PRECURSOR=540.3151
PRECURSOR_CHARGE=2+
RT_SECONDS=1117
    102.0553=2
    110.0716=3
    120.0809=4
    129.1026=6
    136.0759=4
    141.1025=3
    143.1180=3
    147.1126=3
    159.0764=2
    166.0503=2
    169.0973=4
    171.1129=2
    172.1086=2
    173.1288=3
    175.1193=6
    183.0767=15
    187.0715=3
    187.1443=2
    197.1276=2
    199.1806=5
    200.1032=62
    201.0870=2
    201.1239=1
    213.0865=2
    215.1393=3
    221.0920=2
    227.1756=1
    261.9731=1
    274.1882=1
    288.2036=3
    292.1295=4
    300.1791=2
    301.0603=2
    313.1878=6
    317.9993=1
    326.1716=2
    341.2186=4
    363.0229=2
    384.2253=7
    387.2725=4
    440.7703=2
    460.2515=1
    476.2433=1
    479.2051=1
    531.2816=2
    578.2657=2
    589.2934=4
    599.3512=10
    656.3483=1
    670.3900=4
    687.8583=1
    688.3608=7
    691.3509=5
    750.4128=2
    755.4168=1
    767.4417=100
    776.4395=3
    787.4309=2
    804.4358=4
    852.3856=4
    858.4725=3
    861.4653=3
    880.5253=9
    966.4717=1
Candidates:
* AQIPAPDLVR | confident
Modified residues: none; Molecular formula: C48H82N14O14; Calculated mass: 1078.6135 Da; Mass error: +2.0 ppm; Explained intensity: 67%; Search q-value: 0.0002; Order taken from the database: A1-Q2, P6-D7
Fragment matches:
175.1193 → y1
274.1882 → y2
387.2725 → y3
599.3512 → y5
300.1791 → y5++
670.3900 → y6
767.4417 → y7
384.2253 → y7++
880.5253 → y8
440.7703 → y8++
200.1032 → b2
313.1878 → b3
750.4128 → y7-NH3
183.0767 → b2-NH3
172.1086 → a2
141.1025 → internal PA-CO
169.0973 → internal PA
213.0865 → internal PD
326.1716 → internal PDL

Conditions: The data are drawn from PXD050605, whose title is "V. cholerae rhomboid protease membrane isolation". Organism of origin: Vibrio cholerae O1 biovar El Tor str. N16961. Conditions of this sample: strain: N16961; material: membrane fraction; fraction: gel band 10. The digest was prepared with trypsin. Spectrometer: Orbitrap Fusion Lumos.